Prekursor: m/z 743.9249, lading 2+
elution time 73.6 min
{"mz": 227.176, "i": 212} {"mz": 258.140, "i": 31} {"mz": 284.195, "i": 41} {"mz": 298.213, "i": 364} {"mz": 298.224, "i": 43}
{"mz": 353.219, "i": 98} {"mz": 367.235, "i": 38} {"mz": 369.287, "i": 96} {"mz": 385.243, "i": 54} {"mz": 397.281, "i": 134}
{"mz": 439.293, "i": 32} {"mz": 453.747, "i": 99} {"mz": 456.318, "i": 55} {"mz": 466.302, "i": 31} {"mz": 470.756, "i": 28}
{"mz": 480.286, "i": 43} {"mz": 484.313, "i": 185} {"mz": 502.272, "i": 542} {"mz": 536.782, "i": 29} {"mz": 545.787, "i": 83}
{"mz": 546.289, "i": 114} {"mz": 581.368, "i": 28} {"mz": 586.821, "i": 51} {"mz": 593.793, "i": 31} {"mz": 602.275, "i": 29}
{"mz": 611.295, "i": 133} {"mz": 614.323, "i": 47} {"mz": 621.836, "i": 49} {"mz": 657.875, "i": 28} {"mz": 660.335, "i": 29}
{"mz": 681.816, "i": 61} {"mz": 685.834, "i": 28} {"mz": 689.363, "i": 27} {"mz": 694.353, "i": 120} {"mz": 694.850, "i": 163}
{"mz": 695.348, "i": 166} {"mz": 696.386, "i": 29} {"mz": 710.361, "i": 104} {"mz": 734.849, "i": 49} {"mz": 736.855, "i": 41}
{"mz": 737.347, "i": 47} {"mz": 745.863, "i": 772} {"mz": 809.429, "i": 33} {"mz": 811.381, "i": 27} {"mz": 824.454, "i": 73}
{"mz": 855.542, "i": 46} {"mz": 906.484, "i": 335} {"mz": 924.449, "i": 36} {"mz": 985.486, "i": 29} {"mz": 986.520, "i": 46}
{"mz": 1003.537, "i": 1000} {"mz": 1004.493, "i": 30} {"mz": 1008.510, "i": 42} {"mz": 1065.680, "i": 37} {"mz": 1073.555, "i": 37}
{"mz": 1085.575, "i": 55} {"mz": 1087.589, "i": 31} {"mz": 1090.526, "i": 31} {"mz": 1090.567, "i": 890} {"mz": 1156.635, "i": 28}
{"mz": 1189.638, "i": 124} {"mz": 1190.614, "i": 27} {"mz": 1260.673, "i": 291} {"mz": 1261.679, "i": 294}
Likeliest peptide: IIAVSPPVVSWYR
Assignment confidence: firm, 99%
Modifications: none
Molecular formula: C72H111N17O17
Explained intensity: 66%
Precursor neutral mass: 1485.835 Da
Order not shown by the fragments: S10-R13
Assignments: 1003.54: y8, 1090.57: y9, 502.27: y8 2+, 298.21: b3, 906.48: y7, 1261.68: y11 isotope, 1260.67: y11, 227.18: b2, 484.31: b5, 397.28: b4, 611.30: y4, 1189.64: y10, 710.36: y5, 453.75: y7 2+, 369.29: a4, 545.79: y9 2+, 456.32: a5, 621.84: y11-H2O 2+, 986.52: y8-NH3, 284.20: IAV internal, 809.43: y6, 466.30: b5-H2O, 536.78: y9-H2O 2+, 581.37: b6

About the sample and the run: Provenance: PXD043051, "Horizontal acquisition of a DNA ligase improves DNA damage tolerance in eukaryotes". Sample: Adineta vaga. Experimental condition: material: whole animal soluble protein extract. Digestion was done with trypsin. The instrument was timsTOF Pro.